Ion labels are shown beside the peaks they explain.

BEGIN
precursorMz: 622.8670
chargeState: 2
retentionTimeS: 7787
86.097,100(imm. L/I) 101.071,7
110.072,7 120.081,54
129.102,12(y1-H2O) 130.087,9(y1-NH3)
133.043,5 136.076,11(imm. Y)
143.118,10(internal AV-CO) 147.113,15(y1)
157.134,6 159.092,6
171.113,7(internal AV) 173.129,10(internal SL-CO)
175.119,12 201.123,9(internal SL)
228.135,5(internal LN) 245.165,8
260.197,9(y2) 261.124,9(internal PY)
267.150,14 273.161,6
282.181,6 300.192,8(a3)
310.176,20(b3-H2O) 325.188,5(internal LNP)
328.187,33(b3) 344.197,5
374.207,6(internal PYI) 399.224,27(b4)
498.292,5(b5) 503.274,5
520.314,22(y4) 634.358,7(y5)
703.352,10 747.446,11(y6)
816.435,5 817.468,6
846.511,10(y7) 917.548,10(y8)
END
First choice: (+27.99)-VSLAVLNPYIK
Match confidence: 85%
Lower-ranked matches: other, 15%
Modifications: formylation on the N-terminus; Formula: C59H97N13O16; Calculated mass: 1243.7176 Da; Matched intensity: 70%; Backbone bonds with an ion: 7 of 10; Protein: ATP synthase peripheral stalk subunit OSCP, mitochondrial (Atp5po, Q9DB20); Organism: Mus musculus; Precursor neutral mass: 1243.719 Da; Order not shown by the fragments: V1-L3, P8-Y9

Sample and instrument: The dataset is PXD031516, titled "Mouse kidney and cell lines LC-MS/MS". Sample: Mus musculus. Peptides were generated by digestion with trypsin. Precursors were fragmented using HCD.